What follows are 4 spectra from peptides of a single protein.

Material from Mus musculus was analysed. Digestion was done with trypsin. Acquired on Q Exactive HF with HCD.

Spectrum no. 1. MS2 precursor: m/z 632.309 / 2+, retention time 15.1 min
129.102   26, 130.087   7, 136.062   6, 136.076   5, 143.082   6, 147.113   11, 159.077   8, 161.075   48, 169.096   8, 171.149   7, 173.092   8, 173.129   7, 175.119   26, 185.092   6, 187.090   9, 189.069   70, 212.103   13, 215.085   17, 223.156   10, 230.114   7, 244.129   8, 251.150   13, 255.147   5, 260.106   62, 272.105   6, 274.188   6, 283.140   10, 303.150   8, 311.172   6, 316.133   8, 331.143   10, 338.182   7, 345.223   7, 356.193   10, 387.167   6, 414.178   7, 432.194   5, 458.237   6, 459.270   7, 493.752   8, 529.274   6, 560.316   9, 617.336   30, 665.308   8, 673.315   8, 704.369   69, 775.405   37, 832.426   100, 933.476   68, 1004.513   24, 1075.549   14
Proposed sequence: GMAATGASGTNAVR
Reliability: 99%
Assignments: 832.426 y9; 189.069 b2; 704.369 y7; 933.476 y10; 260.106 b3; 161.075 a2; 775.405 y8; 617.336 y6; 175.119 y1; 1004.513 y11; 1075.549 y12; 212.103 int ATG-H2O; 331.143 b4; 560.316 y5; 244.129 int AAT; 173.092 int AT; 159.077 int TG; 303.150 a4; 493.752 y11-H2O++; 414.178 b5-H2O; 230.114 int ATG; 459.270 y4; 345.223 y3; 529.274 y12-H2O++; 458.237 y10-H2O++; 274.188 y2; 143.082 int AA; 432.194 b5

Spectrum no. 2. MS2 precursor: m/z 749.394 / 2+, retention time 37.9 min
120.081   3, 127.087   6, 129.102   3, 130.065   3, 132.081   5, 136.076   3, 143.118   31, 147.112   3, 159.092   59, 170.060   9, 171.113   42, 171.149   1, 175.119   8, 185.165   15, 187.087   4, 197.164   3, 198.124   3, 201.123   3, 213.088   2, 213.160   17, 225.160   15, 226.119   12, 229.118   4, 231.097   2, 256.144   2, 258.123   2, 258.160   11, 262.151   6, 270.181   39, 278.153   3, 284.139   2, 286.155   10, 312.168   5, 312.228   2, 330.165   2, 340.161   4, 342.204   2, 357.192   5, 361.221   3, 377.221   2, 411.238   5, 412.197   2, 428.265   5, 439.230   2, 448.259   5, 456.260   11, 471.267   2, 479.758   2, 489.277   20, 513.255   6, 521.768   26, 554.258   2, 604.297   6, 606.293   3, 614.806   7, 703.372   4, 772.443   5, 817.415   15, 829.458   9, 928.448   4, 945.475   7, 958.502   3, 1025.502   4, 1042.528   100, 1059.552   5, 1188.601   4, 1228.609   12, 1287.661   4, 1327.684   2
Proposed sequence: AVVWPQNVDQVSR
Reliability: 99%
Assignments: 1042.528 y9; 159.092 Imm-W; 171.113 b2; 270.181 b3; 143.118 a2; 521.768 y9++; 489.277 y4; 817.415 y7; 1228.609 y10; 226.119 int PQ; 456.260 b4; 258.160 int VW-CO; 286.155 int VW; 175.119 y1; 945.475 y8; 614.806 y10++; 513.255 y9-NH3++; 262.151 y2; 428.265 a4; 340.161 int PQN; 703.372 y6; 928.448 y8-NH3; 1025.502 y9-NH3; 198.124 int PQ-CO; 606.293 y10-NH3++; 361.221 y3; 439.230 int PQNV; 1327.684 y11; 256.144 int WP-CO; 554.258 int PQNVD; 412.197 int WPQ; 471.267 y4-H2O; 284.139 int WP

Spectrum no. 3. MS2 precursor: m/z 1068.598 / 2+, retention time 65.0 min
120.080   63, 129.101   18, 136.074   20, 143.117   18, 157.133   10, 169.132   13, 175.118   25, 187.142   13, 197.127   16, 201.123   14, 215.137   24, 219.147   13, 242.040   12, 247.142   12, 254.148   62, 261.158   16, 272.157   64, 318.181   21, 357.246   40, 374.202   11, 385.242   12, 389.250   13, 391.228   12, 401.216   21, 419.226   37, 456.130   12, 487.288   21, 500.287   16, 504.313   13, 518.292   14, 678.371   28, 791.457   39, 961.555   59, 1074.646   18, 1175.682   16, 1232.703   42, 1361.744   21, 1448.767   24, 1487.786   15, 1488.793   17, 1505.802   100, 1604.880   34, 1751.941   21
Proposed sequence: LTGLFVGSEGTLGIITSTTLR
Reliability: 99%
Assignments: 1505.802 y15; 272.157 b3; 120.080 Imm-F; 254.148 b3-H2O; 961.555 y9; 1232.703 y12; 357.246 a4; 791.457 y7; 419.226 int TGLF; 1604.880 y16; 678.371 y6; 175.118 y1; 1448.767 y14; 215.137 b2; 1361.744 y13; 318.181 int GLF; 1751.941 y17; 1074.646 y10; 1488.793 y15-NH3; 1175.682 y11; 197.127 b2-H2O; 261.158 int LF; 1487.786 y15-H2O; 219.147 int FV-CO; 389.250 y3; 187.142 a2; 385.242 b4; 247.142 int FV

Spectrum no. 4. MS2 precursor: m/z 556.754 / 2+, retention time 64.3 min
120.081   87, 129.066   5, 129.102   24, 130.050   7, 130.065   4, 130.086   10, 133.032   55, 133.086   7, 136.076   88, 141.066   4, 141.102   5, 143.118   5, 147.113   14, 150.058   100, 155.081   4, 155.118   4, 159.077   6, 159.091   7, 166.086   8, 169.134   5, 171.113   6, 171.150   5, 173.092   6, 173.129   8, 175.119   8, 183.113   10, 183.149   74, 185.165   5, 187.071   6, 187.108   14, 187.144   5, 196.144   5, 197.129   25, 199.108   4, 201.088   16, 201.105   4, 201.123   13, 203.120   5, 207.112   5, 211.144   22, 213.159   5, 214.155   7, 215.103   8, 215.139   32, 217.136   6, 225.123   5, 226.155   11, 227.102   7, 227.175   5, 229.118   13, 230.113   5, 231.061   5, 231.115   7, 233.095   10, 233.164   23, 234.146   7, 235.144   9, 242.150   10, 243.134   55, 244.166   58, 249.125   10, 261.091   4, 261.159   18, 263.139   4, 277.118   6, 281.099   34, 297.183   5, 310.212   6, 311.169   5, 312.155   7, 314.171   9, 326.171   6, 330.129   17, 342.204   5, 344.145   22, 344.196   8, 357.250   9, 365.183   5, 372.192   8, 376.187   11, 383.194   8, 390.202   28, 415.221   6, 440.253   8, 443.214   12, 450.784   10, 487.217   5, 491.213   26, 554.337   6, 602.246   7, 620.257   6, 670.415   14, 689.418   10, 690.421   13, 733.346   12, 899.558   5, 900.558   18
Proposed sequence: IEFLDDVMM
Reliability: 98%
Assignments: 150.058 y1; 120.081 Imm-F; 243.134 b2; 281.099 y2; 215.139 a2; 390.202 b3; 491.213 int FLDD; 344.145 int LDD; 330.129 int DDV; 733.346 b6; 443.214 int LDDV; 376.187 int FLD; 372.192 b3-H2O; 225.123 b2-H2O

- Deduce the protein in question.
  Probable D-lactate dehydrogenase, mitochondrial (Ldhd, Q7TNG8).

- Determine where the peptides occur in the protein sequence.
  AVVWPQNVDQVSR (68-80), GMAATGASGTNAVR (166-179), LTGLFVGSEGTLGIITSTTLR (218-238), IEFLDDVMM (276-284).

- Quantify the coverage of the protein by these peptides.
  57 of 484 amino acid residues (12%).